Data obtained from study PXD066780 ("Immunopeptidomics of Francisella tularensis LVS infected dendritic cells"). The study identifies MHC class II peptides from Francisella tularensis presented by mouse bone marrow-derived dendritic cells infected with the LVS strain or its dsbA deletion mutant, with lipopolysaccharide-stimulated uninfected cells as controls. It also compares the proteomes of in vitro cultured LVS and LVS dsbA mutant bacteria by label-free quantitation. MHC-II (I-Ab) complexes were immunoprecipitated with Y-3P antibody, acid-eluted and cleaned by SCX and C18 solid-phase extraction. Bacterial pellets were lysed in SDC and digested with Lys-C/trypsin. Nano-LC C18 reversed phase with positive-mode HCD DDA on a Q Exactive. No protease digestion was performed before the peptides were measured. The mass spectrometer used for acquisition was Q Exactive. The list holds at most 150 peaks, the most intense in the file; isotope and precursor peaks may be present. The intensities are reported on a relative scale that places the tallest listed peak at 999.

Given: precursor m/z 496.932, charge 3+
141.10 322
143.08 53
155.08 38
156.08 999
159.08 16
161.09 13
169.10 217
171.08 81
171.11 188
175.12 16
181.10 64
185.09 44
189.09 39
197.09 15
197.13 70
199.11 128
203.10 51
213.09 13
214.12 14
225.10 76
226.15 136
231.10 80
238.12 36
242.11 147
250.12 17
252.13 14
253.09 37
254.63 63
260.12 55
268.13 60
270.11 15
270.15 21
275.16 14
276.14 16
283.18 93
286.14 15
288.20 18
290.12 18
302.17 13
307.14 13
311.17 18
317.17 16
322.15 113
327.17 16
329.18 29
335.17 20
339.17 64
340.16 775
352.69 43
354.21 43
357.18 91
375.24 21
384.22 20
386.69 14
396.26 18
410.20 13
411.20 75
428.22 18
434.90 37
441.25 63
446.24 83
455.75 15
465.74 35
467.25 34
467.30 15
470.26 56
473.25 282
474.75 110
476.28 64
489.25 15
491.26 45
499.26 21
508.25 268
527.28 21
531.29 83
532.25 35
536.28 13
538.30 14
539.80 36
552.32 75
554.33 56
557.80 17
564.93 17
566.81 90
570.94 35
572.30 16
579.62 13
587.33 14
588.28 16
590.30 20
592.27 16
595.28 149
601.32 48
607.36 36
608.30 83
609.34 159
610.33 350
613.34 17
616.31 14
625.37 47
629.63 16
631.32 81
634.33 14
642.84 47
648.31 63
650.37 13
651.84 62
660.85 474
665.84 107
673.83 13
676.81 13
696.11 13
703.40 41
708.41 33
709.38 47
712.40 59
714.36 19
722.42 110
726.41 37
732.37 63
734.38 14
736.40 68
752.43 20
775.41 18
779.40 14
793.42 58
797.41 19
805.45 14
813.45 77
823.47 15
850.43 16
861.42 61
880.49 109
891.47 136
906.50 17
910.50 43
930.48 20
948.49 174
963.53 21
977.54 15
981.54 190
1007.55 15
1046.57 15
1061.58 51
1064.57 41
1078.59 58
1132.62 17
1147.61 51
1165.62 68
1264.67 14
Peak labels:
156.08,y1
340.16,y3
411.20,y4
508.25,y5
254.63,y5 2+
595.28,y6
891.47,y9
446.24,y9 2+
948.49,y10
474.75,y10 2+
1061.58,y11
531.29,y11 2+
1132.62,y12
566.81,y12 2+
610.33,y13 2+
660.85,y14 2+
709.38,y15 2+
473.25,y15 3+
169.10,b2
270.15,b3
357.18,b4
428.22,b5
823.47,b9
981.54,b11
1078.59,b12
539.80,b12 2+
225.10,y2-H2O
322.15,y3-H2O
648.31,y7-H2O
930.48,y10-H2O
465.74,y10-H2O 2+
557.80,y12-H2O 2+
601.32,y13-H2O 2+
651.84,y14-H2O 2+
252.13,b3-H2O
339.17,b4-H2O
410.20,b5-H2O
805.45,b9-H2O
963.53,b11-H2O
141.10,a2
329.18,a4
155.08,GP internal
159.08,SA internal
161.09,TS-CO internal
171.08,TS-H2O internal
171.11,LG internal
181.10,PT-H2O internal
185.09,SP internal
189.09,TS internal
199.11,PT internal
226.15,PK internal
242.11,TSA-H2O internal
260.12,TSA internal
268.13,PTS-H2O internal
283.18,GPK internal
286.14,PTS internal
327.17,ASPA internal
354.21,GPKA internal
384.22,PKAS internal
396.26,LGPK internal
470.26,PTSAL internal
527.28,PTSALG internal
552.32,PKASPA internal
Candidate peptides: {"APTSALGPKASPAPSH": 0.99}
Backbone bonds with an ion: 13 of 15
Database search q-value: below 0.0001
Source protein: CCR4-NOT transcription complex subunit 3 (Cnot3, Q8K0V4)
Protein's organism: Mus musculus